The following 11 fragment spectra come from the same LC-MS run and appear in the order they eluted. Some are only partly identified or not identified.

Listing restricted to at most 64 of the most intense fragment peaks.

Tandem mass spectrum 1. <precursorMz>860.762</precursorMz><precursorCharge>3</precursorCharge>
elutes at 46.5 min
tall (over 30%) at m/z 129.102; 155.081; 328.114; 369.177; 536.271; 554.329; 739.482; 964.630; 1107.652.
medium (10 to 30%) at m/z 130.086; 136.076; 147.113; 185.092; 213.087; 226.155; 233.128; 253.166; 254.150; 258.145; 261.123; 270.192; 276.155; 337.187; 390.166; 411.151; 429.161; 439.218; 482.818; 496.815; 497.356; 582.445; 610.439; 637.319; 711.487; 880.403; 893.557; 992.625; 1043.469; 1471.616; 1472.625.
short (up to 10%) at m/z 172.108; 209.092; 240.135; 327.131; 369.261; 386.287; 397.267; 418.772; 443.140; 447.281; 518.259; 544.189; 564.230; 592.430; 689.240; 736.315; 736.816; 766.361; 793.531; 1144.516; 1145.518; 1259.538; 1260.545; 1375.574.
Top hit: LRVKIEPGVDPDDTYNETPYEK picked at isotope +2, high, 99%
Peaks accounted for: [(147.113, "y1 +K"), (276.155, "y2 +E"), (439.218, "y3 +Y"), (536.271, "y4 +P"), (637.319, "y5 +T"), (766.361, "y6 +E"), (880.403, "y7 +N"), (1043.469, "y8 +Y"), (1144.516, "y9 +T"), (1259.538, "y10 +D"), (1471.616, "y12 +PD"), (736.315, "y12²⁺"), (270.192, "b2 +LR"), (369.261, "b3 +V"), (497.356, "b4 +K"), (610.439, "b5 +I"), (739.482, "b6 +E"), (418.772, "b7²⁺ +P"), (893.557, "b8 +G"), (447.281, "b8²⁺"), (992.625, "b9 +V"), (496.815, "b9²⁺"), (1107.652, "b10 +D"), (554.329, "b10²⁺"), (129.102, "y1-H2O"), (130.086, "y1-NH3"), (258.145, "y2-H2O"), (518.259, "y4-H2O"), (253.166, "b2-NH3"), (592.430, "b5-H2O"), (582.445, "a5"), (711.487, "a6"), (964.630, "a9"), (155.081, "PG internal"), (185.092, "DP-CO internal"), (213.087, "DP internal"), (233.128, "PY-CO internal"), (254.150, "PGV internal"), (261.123, "PY internal"), (328.114, "DPD internal"), (369.177, "PGVD internal"), (390.166, "PYE internal"), (429.161, "PDDT internal"), (443.140, "DPDD internal"), (136.076, "Imm-Y"), (736.816, "y12²⁺ M+1"), (1145.518, "y9 M+1"), (1260.545, "y10 M+1"), (1472.625, "y12 M+1")]

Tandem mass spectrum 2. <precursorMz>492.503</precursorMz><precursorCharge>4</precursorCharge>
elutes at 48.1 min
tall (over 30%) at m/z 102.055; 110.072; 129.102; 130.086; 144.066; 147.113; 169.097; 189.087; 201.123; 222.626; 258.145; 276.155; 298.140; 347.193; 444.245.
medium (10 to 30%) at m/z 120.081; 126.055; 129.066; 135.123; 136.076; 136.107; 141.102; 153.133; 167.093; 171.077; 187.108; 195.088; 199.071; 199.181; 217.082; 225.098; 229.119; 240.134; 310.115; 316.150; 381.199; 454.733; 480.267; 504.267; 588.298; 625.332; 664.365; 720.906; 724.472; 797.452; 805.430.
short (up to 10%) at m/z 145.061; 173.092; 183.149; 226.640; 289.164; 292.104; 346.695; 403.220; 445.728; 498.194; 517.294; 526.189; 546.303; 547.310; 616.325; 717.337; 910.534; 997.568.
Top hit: DTDGHLIRVIEEGSPAEK picked at isotope +1, high, 99%
Peaks accounted for: [(147.113, "y1 +K"), (276.155, "y2 +E"), (347.193, "y3 +A"), (444.245, "y4 +P"), (222.626, "y4²⁺"), (588.298, "y6 +GS"), (717.337, "y7 +E"), (664.365, "y12²⁺"), (720.906, "y13²⁺ +L"), (217.082, "b2 +DT"), (526.189, "b5 +DGH"), (454.733, "b8²⁺ +LIR"), (504.267, "b9²⁺ +V"), (625.332, "b11²⁺ +IE"), (129.102, "y1-H2O"), (130.086, "y1-NH3"), (258.145, "y2-H2O"), (199.071, "b2-H2O"), (445.728, "b8-H2O²⁺"), (616.325, "b11-H2O²⁺"), (189.087, "a2"), (498.194, "a5"), (141.102, "PA-CO internal"), (145.061, "GS internal"), (167.093, "GH-CO internal"), (169.097, "PA internal"), (195.088, "GH internal"), (298.140, "PAE internal"), (310.115, "DGH internal"), (102.055, "Imm-E"), (110.072, "Imm-H")]

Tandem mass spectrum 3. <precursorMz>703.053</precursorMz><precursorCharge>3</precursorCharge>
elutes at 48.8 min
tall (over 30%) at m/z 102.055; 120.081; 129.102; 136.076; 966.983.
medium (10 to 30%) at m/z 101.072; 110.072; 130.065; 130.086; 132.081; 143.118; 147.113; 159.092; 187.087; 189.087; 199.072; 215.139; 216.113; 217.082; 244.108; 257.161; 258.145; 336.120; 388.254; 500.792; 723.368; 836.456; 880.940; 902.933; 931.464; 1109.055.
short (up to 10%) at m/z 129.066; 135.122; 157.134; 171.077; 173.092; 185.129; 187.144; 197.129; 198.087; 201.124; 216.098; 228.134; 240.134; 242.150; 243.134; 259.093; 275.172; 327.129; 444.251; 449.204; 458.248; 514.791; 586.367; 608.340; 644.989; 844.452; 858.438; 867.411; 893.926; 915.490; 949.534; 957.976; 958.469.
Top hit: ITRSKEEALELIN(+0.98)GYIQK picked at isotope +1, fairly high, 90%
Peaks accounted for: [(147.113, "y1 +K"), (275.172, "y2 +Q"), (388.254, "y3 +I"), (608.340, "y5 +GY"), (723.368, "y6 +N(+0.98)"), (836.456, "y7 +I"), (949.534, "y8 +L"), (215.139, "b2 +IT"), (586.367, "b5 +RSK"), (844.452, "b7 +EE"), (915.490, "b8 +A"), (458.248, "b8²⁺"), (514.791, "b9²⁺ +L"), (129.102, "y1-H2O"), (130.086, "y1-NH3"), (257.161, "y2-H2O"), (258.145, "y2-NH3"), (197.129, "b2-H2O"), (187.144, "a2"), (336.120, "N(+0.98)GY internal"), (449.204, "IN(+0.98)GY internal"), (101.072, "Imm-Q"), (102.055, "Imm-E"), (136.076, "Imm-Y")]

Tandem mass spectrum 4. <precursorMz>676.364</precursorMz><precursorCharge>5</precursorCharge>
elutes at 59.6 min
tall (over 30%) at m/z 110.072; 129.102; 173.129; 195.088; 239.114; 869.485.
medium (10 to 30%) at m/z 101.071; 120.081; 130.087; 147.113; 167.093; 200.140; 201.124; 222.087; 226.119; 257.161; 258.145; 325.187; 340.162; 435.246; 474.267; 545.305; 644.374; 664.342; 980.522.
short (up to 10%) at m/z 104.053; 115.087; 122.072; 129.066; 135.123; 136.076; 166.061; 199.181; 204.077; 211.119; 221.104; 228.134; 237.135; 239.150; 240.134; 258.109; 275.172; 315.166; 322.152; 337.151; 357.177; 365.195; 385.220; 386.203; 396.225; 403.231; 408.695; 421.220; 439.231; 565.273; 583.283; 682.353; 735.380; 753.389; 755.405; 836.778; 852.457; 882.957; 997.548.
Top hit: THTVGSVAKVEQVKFDALTMHVQPQVAAQQK picked at isotope +2, high, 98%
Peaks accounted for: [(147.113, "y1 +K"), (275.172, "y2 +Q"), (403.231, "y3 +Q"), (474.267, "y4 +A"), (545.305, "y5 +A"), (644.374, "y6 +V"), (869.485, "y8 +PQ"), (435.246, "y8²⁺"), (997.548, "y9 +Q"), (882.957, "y16²⁺"), (239.114, "b2 +TH"), (340.162, "b3 +T"), (439.231, "b4 +V"), (583.283, "b6 +GS"), (682.353, "b7 +V"), (753.389, "b8 +A"), (129.102, "y1-H2O"), (130.087, "y1-NH3"), (257.161, "y2-H2O"), (258.145, "y2-NH3"), (385.220, "y3-H2O"), (386.203, "y3-NH3"), (755.405, "y7-NH3"), (852.457, "y8-NH3"), (980.522, "y9-NH3"), (221.104, "b2-H2O"), (322.152, "b3-H2O"), (421.220, "b4-H2O"), (565.273, "b6-H2O"), (664.342, "b7-H2O"), (735.380, "b8-H2O"), (211.119, "a2"), (173.129, "TV-CO internal"), (200.140, "AK internal"), (201.124, "TV internal"), (226.119, "QP internal"), (228.134, "QV internal"), (237.135, "HV internal"), (258.109, "EQ internal"), (315.166, "GSVA internal"), (325.187, "VQP internal"), (357.177, "VEQ internal"), (365.195, "HVQ internal"), (396.225, "PQVA internal"), (101.071, "Imm-Q"), (104.053, "Imm-M"), (110.072, "Imm-H"), (120.081, "Imm-F")]

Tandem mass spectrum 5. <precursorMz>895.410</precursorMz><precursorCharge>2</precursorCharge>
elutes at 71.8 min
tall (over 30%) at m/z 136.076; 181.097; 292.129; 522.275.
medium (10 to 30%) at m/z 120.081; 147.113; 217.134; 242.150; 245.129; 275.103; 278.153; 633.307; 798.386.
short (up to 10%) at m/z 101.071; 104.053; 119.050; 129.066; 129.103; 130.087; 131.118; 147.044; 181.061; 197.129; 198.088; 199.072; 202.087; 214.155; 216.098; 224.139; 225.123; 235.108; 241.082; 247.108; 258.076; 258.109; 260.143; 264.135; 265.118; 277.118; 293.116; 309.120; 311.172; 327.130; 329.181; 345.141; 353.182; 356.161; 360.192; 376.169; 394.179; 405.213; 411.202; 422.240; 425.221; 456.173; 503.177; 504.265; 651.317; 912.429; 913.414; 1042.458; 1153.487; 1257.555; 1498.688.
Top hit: YQLQSQEN(+0.98)FEPFMK, high, 99%
Peaks accounted for: [(147.113, "y1 +K"), (278.153, "y2 +M"), (425.221, "y3 +F"), (522.275, "y4 +P"), (651.317, "y5 +E"), (798.386, "y6 +F"), (913.414, "y7 +N(+0.98)"), (1042.458, "y8 +E"), (1257.555, "y10 +SQ"), (1498.688, "y12 +LQ"), (292.129, "b2 +YQ"), (405.213, "b3 +L"), (129.103, "y1-H2O"), (130.087, "y1-NH3"), (260.143, "y2-H2O"), (504.265, "y4-H2O"), (633.307, "y5-H2O"), (1153.487, "y9-NH3"), (275.103, "b2-NH3"), (264.135, "a2"), (198.088, "QS-H2O internal"), (214.155, "QL-CO internal"), (216.098, "QS internal"), (217.134, "PF-CO internal"), (242.150, "QL internal"), (245.129, "PF internal"), (258.109, "QE internal"), (277.118, "FE internal"), (311.172, "LQS-H2O internal"), (327.130, "SQE-H2O internal"), (329.181, "LQS internal"), (345.141, "SQE internal"), (376.169, "PFM internal"), (101.071, "Imm-Q"), (104.053, "Imm-M"), (120.081, "Imm-F"), (136.076, "Imm-Y")]

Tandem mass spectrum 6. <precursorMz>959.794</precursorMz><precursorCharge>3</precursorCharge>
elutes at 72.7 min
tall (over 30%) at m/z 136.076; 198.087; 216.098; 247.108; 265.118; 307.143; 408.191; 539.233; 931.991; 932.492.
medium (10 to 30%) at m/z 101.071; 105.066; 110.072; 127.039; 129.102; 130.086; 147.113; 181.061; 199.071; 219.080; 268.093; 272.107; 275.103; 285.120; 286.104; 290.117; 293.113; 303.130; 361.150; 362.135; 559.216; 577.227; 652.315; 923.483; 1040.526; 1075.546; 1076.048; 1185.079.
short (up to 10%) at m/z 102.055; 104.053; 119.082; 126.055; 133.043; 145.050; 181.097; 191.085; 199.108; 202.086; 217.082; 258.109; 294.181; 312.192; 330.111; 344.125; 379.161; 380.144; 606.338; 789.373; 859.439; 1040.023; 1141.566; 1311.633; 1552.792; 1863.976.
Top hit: EYSQSMASEPTLLQHRVEHLMTC(+57.02)K picked at isotope +2, low, 45%; EYSQSMASEPTLLQ(+0.98)HRVEHLMTC(+57.02)K picked at isotope +1, low, 40%
Peaks accounted for (top candidate): [(147.113, "y1 +K"), (307.143, "y2 +C(+57.02)"), (408.191, "y3 +T"), (539.233, "y4 +M"), (652.315, "y5 +L"), (789.373, "y6 +H"), (931.991, "y15²⁺"), (1040.023, "y17²⁺ +SE"), (1075.546, "y18²⁺ +A"), (293.113, "b2 +EY"), (380.144, "b3 +S"), (129.102, "y1-H2O"), (130.086, "y1-NH3"), (290.117, "y2-NH3"), (923.483, "y15-NH3²⁺"), (275.103, "b2-H2O"), (362.135, "b3-H2O"), (577.227, "b5-H2O"), (102.055, "a1"), (265.118, "a2"), (181.097, "PT-H2O internal"), (191.085, "SM-CO internal"), (198.087, "SQ-H2O internal"), (199.071, "SE-H2O internal"), (199.108, "PT internal"), (216.098, "SQ internal"), (217.082, "SE internal"), (219.080, "SM internal"), (285.120, "SQS-H2O internal"), (294.181, "PTL-H2O internal"), (303.130, "SQS internal"), (312.192, "PTL internal"), (361.150, "YSQ-H2O internal"), (379.161, "YSQ internal"), (101.071, "Imm-Q"), (104.053, "Imm-M"), (110.072, "Imm-H"), (133.043, "Imm-C(cam)"), (136.076, "Imm-Y"), (932.492, "y15²⁺ M+1"), (1040.526, "y17²⁺ M+1"), (1076.048, "y18²⁺ M+1")]

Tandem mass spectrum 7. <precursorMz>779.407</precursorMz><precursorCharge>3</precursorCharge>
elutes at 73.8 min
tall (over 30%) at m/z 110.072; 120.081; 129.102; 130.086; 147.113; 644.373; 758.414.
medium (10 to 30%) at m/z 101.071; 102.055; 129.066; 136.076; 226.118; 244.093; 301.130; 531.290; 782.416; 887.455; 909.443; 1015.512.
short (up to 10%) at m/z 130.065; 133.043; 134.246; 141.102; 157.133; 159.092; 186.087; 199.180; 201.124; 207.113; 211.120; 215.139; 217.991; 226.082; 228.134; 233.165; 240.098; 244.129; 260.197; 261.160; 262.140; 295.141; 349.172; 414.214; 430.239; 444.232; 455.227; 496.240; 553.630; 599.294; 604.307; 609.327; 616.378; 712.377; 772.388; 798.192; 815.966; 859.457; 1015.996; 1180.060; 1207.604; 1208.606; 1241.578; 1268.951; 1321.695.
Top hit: ARTTTLNEQLGQIHYIFSDK picked at isotope +1, high, 99%
Peaks accounted for: [(147.113, "y1 +K"), (262.140, "y2 +D"), (349.172, "y3 +S"), (496.240, "y4 +F"), (609.327, "y5 +I"), (772.388, "y6 +Y"), (909.443, "y7 +H"), (455.227, "y7²⁺"), (1207.604, "y10 +GQI"), (604.307, "y10²⁺"), (430.239, "b4"), (531.290, "b5 +T"), (644.373, "b6 +L"), (758.414, "b7 +N"), (887.455, "b8 +E"), (444.232, "b8²⁺"), (1015.512, "b9 +Q"), (782.416, "b14²⁺"), (129.102, "y1-H2O"), (130.086, "y1-NH3"), (244.129, "y2-H2O"), (211.120, "b2-NH3"), (207.113, "b4-NH3²⁺"), (616.378, "a6"), (859.457, "a8"), (186.087, "GQ internal"), (215.139, "TL internal"), (226.082, "NE-H2O internal"), (228.134, "LN internal"), (233.165, "IF-CO internal"), (244.093, "NE internal"), (261.160, "IF internal"), (301.130, "HY internal"), (414.214, "IHY internal"), (101.071, "Imm-Q"), (102.055, "Imm-E"), (110.072, "Imm-H"), (120.081, "Imm-F"), (136.076, "Imm-Y"), (1208.606, "y10 M+1")]

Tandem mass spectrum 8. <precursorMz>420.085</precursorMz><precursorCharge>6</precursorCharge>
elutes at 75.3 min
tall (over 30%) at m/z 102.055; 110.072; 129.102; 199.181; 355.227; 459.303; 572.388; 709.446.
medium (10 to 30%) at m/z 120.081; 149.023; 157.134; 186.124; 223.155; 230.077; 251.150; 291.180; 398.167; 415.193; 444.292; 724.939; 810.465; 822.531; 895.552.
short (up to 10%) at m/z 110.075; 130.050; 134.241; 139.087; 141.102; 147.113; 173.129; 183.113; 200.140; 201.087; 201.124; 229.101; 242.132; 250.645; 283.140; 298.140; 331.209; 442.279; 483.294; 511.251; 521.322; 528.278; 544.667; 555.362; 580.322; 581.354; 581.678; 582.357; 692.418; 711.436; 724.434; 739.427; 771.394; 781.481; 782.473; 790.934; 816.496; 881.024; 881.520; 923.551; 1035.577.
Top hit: IIGKDNLEALQRPMLLHLVRGK picked at isotope +1, fairly high, 90%
Peaks accounted for: [(147.113, "y1 +K"), (459.303, "y4 +VRG"), (572.388, "y5 +L"), (709.446, "y6 +H"), (355.227, "y6²⁺"), (822.531, "y7 +L"), (582.357, "y10²⁺ +PML"), (724.434, "y12²⁺ +QR"), (483.294, "y12³⁺"), (816.496, "y14²⁺ +AL"), (544.667, "y14³⁺"), (881.024, "y15²⁺ +E"), (129.102, "y1-H2O"), (186.124, "y2-H2O"), (442.279, "y4-NH3"), (555.362, "y5-NH3"), (692.418, "y6-NH3"), (199.181, "a2"), (201.087, "EA internal"), (223.155, "LH-CO internal"), (229.101, "PM internal"), (230.077, "DN internal"), (251.150, "LH internal"), (415.193, "GKDN internal"), (102.055, "Imm-E"), (110.072, "Imm-H"), (724.939, "y12²⁺ M+1"), (881.520, "y15²⁺ M+1")]

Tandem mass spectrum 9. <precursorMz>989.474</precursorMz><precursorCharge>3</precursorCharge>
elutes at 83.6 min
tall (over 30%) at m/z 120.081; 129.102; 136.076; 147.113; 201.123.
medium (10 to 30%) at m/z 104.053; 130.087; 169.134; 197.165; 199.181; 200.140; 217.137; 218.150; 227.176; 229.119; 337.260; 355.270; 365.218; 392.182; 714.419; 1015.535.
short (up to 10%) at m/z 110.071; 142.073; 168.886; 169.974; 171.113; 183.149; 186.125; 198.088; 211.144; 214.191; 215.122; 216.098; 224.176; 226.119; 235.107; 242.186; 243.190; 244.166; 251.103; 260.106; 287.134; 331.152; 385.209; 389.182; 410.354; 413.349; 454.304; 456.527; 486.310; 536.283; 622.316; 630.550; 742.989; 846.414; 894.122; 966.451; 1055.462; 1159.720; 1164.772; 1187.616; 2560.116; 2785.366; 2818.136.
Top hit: KLLMMAGIDDC(+57.02)YTSARGC(+57.02)TATLGNFAK picked at isotope +1, fairly high, 90%
Peaks accounted for: [(147.113, "y1 +K"), (218.150, "y2 +A"), (365.218, "y3 +F"), (536.283, "y5 +GN"), (242.186, "b2 +KL"), (355.270, "b3 +L"), (486.310, "b4 +M"), (129.102, "y1-H2O"), (130.087, "y1-NH3"), (200.140, "y2-H2O"), (201.123, "y2-NH3"), (224.176, "b2-H2O"), (337.260, "b3-H2O"), (169.134, "b3-H2O²⁺"), (214.191, "a2"), (260.106, "MAG internal"), (104.053, "Imm-M"), (120.081, "Imm-F"), (136.076, "Imm-Y")]

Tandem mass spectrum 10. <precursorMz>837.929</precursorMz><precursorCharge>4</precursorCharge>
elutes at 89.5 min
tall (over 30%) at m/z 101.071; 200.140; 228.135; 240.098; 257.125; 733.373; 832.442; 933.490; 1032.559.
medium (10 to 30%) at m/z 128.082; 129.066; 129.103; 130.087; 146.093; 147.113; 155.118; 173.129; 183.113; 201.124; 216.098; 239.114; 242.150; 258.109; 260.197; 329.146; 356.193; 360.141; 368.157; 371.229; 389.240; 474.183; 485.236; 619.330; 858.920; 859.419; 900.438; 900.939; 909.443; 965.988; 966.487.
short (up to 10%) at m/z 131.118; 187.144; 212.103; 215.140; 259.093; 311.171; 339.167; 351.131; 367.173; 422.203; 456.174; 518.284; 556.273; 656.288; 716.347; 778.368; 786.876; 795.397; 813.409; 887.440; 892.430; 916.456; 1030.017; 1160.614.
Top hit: NLQEAKEQFERQSQTLQQQVTVNTEELK picked at isotope +2, high, 98%
Peaks accounted for: [(147.113, "y1 +K"), (260.197, "y2 +L"), (389.240, "y3 +E"), (518.284, "y4 +E"), (619.330, "y5 +T"), (733.373, "y6 +N"), (832.442, "y7 +V"), (933.490, "y8 +T"), (1032.559, "y9 +V"), (1160.614, "y10 +Q"), (228.135, "b2 +NL"), (356.193, "b3 +Q"), (485.236, "b4 +E"), (556.273, "b5 +A"), (813.409, "b7 +KE"), (858.920, "b14²⁺"), (909.443, "b15²⁺ +T"), (965.988, "b16²⁺ +L"), (1030.017, "b17²⁺ +Q"), (129.103, "y1-H2O"), (130.087, "y1-NH3"), (371.229, "y3-H2O"), (716.347, "y6-NH3"), (916.456, "y8-NH3"), (339.167, "b3-NH3"), (795.397, "b7-H2O"), (900.438, "b15-H2O²⁺"), (900.939, "b15-NH3²⁺"), (200.140, "a2"), (173.129, "VT-CO internal"), (183.113, "VT-H2O internal"), (187.144, "TL-CO internal"), (201.124, "VT internal"), (215.140, "TL internal"), (216.098, "QS internal"), (240.098, "QE-H2O internal"), (242.150, "LQ internal"), (257.125, "QQ internal"), (258.109, "QE internal"), (259.093, "EE internal"), (329.146, "QEA internal"), (360.141, "TEE internal"), (474.183, "NTEE internal"), (101.071, "Imm-Q"), (859.419, "b14²⁺ M+1"), (966.487, "b16²⁺ M+1")]

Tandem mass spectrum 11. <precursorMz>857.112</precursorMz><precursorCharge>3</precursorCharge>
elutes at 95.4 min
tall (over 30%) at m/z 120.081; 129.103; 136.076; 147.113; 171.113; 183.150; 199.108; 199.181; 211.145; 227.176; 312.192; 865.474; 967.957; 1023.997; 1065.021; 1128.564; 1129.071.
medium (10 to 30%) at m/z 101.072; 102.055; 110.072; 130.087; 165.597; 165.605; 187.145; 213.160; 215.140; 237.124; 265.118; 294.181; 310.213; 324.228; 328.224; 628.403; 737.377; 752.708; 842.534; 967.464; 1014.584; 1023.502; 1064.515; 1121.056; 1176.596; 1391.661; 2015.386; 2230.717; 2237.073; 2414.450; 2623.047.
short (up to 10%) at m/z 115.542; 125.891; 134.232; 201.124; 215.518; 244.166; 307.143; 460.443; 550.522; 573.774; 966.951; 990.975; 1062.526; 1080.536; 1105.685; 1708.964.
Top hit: TPIPILTYQGRSMEDARAFLC(+57.02)K picked at isotope +2, fairly high, 90%
Peaks accounted for: [(147.113, "y1 +K"), (307.143, "y2 +C(+57.02)"), (865.474, "y7"), (966.951, "y16²⁺"), (1023.502, "y17²⁺ +L"), (1128.564, "y19²⁺ +PI"), (199.108, "b2 +TP"), (312.192, "b3 +I"), (129.103, "y1-H2O"), (130.087, "y1-NH3"), (1176.596, "y20-NH3²⁺"), (294.181, "b3-H2O"), (171.113, "a2"), (310.213, "ILT-H2O internal"), (324.228, "IPI internal"), (328.224, "ILT internal"), (101.072, "Imm-Q"), (102.055, "Imm-E"), (120.081, "Imm-F"), (136.076, "Imm-Y"), (1023.997, "y17²⁺ M+1"), (1129.071, "y19²⁺ M+1")]

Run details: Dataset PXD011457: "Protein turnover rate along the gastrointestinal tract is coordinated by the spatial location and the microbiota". In terms of species, the sample is from Mus musculus. Sample details: fraction: SAX fraction pH 3. Digestion enzyme: trypsin. Fragmentation method: HCD.